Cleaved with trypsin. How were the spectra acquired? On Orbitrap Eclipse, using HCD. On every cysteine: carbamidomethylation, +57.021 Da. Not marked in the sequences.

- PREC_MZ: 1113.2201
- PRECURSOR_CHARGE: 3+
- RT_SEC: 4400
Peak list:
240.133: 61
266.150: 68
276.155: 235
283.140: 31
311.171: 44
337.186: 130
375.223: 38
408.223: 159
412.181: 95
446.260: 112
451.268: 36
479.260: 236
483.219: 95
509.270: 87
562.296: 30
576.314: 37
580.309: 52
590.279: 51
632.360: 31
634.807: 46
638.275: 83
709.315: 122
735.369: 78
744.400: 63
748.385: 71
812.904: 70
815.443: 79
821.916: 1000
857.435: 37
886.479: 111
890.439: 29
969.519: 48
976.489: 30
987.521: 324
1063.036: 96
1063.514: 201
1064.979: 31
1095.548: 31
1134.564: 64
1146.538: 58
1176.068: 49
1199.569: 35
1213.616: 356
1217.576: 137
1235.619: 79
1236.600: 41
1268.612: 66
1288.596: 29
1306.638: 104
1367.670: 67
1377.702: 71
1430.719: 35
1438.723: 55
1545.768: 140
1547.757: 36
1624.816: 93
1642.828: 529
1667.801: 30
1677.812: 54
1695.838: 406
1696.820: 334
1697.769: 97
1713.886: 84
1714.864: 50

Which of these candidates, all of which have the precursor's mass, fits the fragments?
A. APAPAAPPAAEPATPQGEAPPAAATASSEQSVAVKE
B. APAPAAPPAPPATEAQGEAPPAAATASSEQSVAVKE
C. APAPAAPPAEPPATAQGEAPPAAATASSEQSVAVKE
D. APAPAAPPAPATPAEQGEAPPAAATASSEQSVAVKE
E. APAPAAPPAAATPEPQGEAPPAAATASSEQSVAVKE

APAPAAPPAAATPEPQGEAPPAAATASSEQSVAVKE, choice E. Matched fragment ions of the b and y series: 27 for A, 24 for B, 24 for C, 24 for D and 30 for E.

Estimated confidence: high
Fragment assignments:
mz,ion
240.13,b3+
266.15,internal-PAP
276.16,y2+
283.14,internal-PQG
311.17,internal-APAA
337.19,b4+
375.22,y3+
408.22,b5+
412.18,internal-EPQG
446.26,y4+
451.27,a6+
479.26,b6+
483.22,internal-PQGEA
509.27,internal-PPAAAT
576.31,b7+
632.36,y6+
638.28,internal-PEPQGE
744.40,b9+
812.90,y17-H2O++
815.44,b10+
821.92,y17++
857.44,y18++
886.48,b11+
969.52,b12-H2O+
976.49,y9+
987.52,b12+
1063.04,y22++
1063.51,y10+
1134.56,y11+
1176.07,y24++
1213.62,b14+
1217.58,y25-H2O++
1235.62,y12+
1306.64,y13+
1377.70,y14+
1430.72,y15-H2O+
1438.72,b16+
1545.77,y16+
1624.82,b18+
1642.83,y17+
1677.81,b19-H2O+
1695.84,b19+
1696.82,y18-NH3+
1713.89,y18+